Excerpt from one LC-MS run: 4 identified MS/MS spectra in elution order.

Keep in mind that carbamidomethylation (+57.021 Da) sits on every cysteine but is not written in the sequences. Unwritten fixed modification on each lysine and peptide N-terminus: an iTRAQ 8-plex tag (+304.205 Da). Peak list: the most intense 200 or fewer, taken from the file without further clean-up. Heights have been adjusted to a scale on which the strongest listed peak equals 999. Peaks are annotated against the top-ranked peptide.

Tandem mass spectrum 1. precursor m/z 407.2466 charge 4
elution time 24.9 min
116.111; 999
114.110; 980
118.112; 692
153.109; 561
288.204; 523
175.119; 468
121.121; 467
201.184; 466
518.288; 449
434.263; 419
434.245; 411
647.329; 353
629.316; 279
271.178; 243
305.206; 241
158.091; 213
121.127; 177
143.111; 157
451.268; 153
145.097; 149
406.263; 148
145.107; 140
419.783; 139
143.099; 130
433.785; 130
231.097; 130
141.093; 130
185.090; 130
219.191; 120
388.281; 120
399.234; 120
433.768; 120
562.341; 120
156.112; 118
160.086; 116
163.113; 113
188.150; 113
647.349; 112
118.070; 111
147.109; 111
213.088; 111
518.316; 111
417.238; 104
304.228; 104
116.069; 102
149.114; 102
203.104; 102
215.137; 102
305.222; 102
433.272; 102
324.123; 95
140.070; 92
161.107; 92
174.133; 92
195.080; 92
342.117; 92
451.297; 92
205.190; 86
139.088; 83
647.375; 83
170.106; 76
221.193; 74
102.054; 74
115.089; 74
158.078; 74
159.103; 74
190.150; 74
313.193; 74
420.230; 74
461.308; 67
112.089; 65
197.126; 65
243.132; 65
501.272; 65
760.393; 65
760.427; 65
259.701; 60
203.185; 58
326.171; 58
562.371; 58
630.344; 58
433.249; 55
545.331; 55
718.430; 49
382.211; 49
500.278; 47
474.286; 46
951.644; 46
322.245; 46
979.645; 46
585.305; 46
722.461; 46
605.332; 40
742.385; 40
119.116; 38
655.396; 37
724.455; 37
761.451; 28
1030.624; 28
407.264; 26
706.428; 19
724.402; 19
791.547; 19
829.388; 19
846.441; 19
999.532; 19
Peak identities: 175.12 y1 +R, 288.20 y2 +L, 417.24 y3 +E, 518.29 y4 +T, 647.33 y5 +E, 760.43 y6 +I, 434.26 b1 +E, 433.79 b2²⁺ +K, 979.65 b3 +I, 158.09 y1-NH3, 271.18 y2-NH3, 399.23 y3-H2O, 500.28 y4-H2O, 501.27 y4-NH3, 629.32 y5-H2O, 951.64 a3, 102.05 immonium E, 112.09 immonium R-NH3, 114.11 reporter, 116.11 reporter, 118.11 reporter, 119.12 reporter, 121.12 reporter
Possible identities:
  EKIETELR - confident

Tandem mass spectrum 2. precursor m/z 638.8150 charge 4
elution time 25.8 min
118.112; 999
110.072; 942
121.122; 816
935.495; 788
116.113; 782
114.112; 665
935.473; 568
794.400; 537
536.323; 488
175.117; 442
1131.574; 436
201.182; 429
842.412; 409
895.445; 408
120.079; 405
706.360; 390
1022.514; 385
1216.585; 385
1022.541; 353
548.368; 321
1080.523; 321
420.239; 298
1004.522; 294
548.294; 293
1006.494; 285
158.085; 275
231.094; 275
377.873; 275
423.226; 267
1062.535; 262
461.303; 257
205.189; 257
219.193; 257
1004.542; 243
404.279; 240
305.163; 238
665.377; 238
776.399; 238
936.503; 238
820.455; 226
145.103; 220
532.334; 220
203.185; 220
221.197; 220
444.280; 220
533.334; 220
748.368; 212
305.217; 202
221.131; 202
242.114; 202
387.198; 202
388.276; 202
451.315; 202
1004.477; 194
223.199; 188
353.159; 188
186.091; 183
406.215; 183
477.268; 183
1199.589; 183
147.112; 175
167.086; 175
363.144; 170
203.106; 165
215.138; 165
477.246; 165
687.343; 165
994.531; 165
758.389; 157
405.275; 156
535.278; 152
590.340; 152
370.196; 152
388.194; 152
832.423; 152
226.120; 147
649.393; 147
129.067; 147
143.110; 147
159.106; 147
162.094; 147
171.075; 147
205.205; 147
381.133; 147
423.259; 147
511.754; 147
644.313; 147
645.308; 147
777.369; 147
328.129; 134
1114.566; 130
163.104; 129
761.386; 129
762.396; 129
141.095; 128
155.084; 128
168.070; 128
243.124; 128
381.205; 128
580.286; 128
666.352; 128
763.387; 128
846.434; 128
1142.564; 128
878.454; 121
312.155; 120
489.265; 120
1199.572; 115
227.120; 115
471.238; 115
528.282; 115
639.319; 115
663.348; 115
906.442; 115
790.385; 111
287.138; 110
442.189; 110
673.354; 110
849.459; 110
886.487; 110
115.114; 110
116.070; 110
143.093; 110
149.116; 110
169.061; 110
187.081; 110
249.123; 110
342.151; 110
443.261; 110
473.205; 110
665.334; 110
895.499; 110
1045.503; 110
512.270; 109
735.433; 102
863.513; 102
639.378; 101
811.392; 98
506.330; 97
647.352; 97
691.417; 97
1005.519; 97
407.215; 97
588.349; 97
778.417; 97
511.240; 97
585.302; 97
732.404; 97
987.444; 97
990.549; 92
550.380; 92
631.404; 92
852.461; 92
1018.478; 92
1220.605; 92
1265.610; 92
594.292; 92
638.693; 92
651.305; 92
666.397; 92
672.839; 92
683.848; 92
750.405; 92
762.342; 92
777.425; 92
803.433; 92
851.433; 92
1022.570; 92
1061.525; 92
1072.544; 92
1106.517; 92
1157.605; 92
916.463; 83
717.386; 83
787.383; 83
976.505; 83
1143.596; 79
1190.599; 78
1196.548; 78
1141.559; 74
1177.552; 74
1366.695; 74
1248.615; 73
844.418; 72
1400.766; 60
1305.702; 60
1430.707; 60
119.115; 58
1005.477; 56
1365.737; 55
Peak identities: 175.12 y1 +R, 423.23 y3 +TF, 536.32 y4 +L, 794.40 y6 +EE, 895.45 y7 +T, 1080.52 y9 +GQ, 1265.61 y11 +GQ, 461.30 b1 +R, 691.42 b3 +VM, 820.46 b4 +E, 935.50 b5 +D, 1022.51 b6 +S, 511.75 b6²⁺, 580.29 b7²⁺ +H, 387.20 b7³⁺, 1216.59 b8 +G, 644.31 b9²⁺ +A, 672.84 b10²⁺ +G, 305.16 y2-NH3, 406.22 y3-NH3, 647.35 y5-H2O, 776.40 y6-H2O, 777.37 y6-NH3, 1006.49 y8-NH3, 1062.54 y9-H2O, 803.43 b4-NH3, 1004.52 b6-H2O, 1141.56 b7-H2O, 1142.56 b7-NH3, 1199.59 b8-NH3, 110.07 immonium H, 114.11 reporter, 115.11 reporter, 116.11 reporter, 118.11 reporter, 119.12 reporter, 121.12 reporter, 407.22 y3-NH3 13C, 936.50 b5 13C, 1005.52 b6-H2O 13C
Possible identities:
  RVMEDSHGAGQGQTEELTFR - confident

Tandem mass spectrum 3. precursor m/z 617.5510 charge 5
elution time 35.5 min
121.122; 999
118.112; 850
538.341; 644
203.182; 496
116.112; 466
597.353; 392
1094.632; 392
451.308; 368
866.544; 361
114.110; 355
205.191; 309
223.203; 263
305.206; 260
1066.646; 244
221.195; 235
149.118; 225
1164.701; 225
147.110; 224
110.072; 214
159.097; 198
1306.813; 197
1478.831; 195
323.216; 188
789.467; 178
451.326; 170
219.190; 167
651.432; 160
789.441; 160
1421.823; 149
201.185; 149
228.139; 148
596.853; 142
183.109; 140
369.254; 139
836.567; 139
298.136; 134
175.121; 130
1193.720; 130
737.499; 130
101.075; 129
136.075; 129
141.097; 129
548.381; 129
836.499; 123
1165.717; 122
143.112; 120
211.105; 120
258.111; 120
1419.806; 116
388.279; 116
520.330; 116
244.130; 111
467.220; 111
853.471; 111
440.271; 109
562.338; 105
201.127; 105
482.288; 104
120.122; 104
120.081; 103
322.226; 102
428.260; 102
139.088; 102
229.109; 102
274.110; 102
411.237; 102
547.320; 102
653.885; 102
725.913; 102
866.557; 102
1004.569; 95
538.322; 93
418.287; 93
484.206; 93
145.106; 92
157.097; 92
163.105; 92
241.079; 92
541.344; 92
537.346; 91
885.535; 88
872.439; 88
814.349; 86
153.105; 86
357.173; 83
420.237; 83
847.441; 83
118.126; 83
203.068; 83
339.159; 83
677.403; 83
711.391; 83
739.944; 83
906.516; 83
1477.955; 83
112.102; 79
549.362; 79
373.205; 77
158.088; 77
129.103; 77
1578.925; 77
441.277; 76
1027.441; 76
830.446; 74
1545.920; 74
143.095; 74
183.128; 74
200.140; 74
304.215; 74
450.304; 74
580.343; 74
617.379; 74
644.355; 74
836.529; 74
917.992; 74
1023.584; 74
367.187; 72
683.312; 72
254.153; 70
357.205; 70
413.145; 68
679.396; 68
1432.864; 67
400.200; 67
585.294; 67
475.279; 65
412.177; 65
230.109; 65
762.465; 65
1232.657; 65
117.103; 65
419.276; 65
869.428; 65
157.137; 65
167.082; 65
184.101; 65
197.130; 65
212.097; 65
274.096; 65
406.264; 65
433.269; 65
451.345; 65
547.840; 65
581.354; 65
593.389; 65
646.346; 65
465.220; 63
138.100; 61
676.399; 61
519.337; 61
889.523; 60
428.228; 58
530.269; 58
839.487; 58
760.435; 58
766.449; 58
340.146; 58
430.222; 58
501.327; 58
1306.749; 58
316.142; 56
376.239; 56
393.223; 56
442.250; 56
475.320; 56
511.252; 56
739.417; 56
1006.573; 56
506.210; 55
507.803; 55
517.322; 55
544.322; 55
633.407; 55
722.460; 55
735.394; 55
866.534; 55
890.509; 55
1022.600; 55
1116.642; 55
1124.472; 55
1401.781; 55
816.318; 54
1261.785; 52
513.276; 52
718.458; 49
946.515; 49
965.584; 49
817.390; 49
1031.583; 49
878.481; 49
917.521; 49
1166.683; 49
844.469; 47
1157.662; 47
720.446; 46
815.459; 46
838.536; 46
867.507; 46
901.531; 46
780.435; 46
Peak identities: 451.33 y1 +K, 538.34 y2 +S, 651.43 y3 +L, 722.46 y4 +A, 1023.58 y7 +VSD, 737.50 b1 +K, 369.25 b1²⁺, 866.56 b2 +E, 1094.63 b4 +PM, 1193.72 b5 +V, 597.35 b5²⁺, 1306.81 b6 +I, 653.89 b6²⁺, 739.42 b8²⁺ +NG, 917.52 b11²⁺ +VQE, 520.33 y2-H2O, 633.41 y3-H2O, 906.52 y6-H2O, 1006.57 y7-NH3, 780.44 b9-NH3²⁺, 844.47 b10-NH3²⁺, 838.54 a2, 1066.65 a4, 1165.72 a5, 114.11 reporter, 116.11 reporter, 117.10 reporter, 118.11 reporter, 120.12 reporter, 121.12 reporter
Possible identities:
  KEPMVINGVQEVQVSDALSK - fairly confident

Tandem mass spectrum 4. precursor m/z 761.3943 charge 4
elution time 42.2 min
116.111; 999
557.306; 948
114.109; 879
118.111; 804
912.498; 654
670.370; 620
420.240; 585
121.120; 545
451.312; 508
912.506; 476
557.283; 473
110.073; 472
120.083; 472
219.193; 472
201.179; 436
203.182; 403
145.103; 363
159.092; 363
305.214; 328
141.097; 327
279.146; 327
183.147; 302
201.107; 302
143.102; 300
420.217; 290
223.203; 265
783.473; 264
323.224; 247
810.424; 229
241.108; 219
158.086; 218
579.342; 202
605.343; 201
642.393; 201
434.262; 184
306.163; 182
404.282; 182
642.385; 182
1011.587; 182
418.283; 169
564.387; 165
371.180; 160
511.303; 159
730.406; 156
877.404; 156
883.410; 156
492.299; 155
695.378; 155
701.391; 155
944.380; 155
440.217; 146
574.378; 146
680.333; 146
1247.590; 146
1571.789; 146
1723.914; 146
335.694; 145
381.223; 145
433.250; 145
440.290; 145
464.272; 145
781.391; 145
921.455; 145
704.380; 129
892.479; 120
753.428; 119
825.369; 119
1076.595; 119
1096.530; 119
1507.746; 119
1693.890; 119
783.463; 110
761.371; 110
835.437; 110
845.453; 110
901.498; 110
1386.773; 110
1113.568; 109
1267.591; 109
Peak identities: 451.31 y1 +K, 695.38 y3 +ED, 810.42 y4 +D, 1247.59 y8, 420.24 b1 +D, 557.31 b2 +H, 670.37 b3 +I, 335.69 b3²⁺, 783.46 b4 +I, 912.51 b5 +E, 1011.59 b6 +V, 921.46 y5-NH3, 642.39 a3, 110.07 immonium H, 305.21 whole tag, 114.11 reporter, 116.11 reporter, 118.11 reporter, 121.12 reporter
Possible identities:
  DHIIEVVGSSMPLIGDHQDEDK - fairly confident

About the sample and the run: The sample comes from Felis catus. Conditions of this sample: time: 7 days post-infection. Digestion was done with trypsin. Data were collected on TripleTOF 5600.